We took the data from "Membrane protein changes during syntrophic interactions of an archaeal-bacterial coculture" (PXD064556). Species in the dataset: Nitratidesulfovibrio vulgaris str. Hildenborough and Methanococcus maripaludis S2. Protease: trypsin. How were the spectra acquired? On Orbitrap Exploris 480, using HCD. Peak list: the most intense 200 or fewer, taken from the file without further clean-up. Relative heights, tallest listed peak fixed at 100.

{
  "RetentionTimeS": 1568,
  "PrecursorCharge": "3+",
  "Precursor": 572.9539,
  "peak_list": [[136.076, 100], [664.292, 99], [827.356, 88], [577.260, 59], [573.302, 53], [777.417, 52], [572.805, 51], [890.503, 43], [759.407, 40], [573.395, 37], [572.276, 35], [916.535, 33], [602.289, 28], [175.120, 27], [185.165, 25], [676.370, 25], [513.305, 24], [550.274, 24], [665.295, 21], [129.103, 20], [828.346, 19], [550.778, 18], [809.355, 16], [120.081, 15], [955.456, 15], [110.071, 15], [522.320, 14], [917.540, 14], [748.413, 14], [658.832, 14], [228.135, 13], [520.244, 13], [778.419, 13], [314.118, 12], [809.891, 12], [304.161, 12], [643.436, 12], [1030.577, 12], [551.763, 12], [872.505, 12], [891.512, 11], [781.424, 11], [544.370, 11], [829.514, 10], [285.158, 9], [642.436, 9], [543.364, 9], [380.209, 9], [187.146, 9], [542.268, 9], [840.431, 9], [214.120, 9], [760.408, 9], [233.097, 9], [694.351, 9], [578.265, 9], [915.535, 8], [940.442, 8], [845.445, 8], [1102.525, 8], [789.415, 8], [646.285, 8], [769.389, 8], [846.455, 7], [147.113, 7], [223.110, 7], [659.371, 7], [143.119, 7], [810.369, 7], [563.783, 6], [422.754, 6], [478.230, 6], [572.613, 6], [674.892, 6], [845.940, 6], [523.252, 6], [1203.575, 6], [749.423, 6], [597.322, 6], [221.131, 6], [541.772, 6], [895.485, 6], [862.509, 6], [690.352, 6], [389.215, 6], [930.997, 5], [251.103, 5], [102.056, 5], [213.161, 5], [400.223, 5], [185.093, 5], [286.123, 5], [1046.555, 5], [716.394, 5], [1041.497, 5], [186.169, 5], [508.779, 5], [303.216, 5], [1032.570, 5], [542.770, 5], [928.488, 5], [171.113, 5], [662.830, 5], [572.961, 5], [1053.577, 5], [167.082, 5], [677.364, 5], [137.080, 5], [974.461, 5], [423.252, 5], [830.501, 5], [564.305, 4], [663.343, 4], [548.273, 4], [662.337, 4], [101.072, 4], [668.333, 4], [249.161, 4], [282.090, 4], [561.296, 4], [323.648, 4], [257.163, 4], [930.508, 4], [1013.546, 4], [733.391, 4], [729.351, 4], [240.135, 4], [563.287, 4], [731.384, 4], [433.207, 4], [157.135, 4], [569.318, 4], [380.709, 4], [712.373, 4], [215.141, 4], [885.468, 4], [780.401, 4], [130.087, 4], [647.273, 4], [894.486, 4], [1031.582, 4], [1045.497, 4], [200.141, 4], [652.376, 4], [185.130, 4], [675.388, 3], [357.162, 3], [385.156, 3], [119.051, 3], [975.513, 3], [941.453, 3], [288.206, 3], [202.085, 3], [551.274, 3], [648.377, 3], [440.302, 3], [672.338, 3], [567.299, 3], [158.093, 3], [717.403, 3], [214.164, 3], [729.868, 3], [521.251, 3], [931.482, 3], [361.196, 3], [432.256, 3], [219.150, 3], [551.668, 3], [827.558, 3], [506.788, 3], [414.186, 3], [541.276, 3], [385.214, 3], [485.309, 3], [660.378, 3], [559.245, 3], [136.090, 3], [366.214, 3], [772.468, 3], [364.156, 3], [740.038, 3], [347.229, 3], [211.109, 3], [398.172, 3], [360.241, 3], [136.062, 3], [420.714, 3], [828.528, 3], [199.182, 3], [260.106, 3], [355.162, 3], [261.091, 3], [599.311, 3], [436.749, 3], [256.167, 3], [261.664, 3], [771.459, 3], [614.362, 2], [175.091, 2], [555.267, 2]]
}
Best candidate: KGDVLYTIYSGSEER - 99%
Mods: none
Elemental formula: C75H117N19O27
Mass error: +1.9 ppm
Cleavages seen: 11 of 14
Protein match: AMP phosphorylase (MMP0327, Q6M0E4)
Observed mass: 1715.840 Da
Ions assigned:
175.120,y1
304.161,y2
433.207,y3
520.244,y4
577.260,y5
664.292,y6
827.356,y7
414.186,y7 2+
940.442,y8
1041.497,y9
400.223,b4
513.305,b5
676.370,b6
777.417,b7
389.215,b7 2+
890.503,b8
599.311,b11 2+
158.093,y1-NH3
559.245,y5-H2O
646.285,y6-H2O
647.273,y6-NH3
323.648,y6-H2O 2+
759.407,b7-H2O
380.209,b7-H2O 2+
436.749,b8-H2O 2+
485.309,a5
648.377,a6
749.423,a7
862.509,a8
185.165,int VL-CO
187.146,int TI-CO
213.161,int VL
215.141,int TI
223.110,int YS-CO
251.103,int YS
102.056,E immonium
136.076,Y immonium
137.080,Y immonium iso1
186.169,int VL-CO iso1
380.709,b7-H2O 2+ iso1
521.251,y4 iso1
578.265,y5 iso1
665.295,y6 iso1
760.408,b7-H2O iso1
778.419,b7 iso1
891.512,b8 iso1
941.453,y8 iso1
Probably mixed in: EMAALTFDATSKYDR (3+), giving b2 261.091, y6 769.389, y7 840.431, y8 955.456, y9 1102.525, y10 1203.575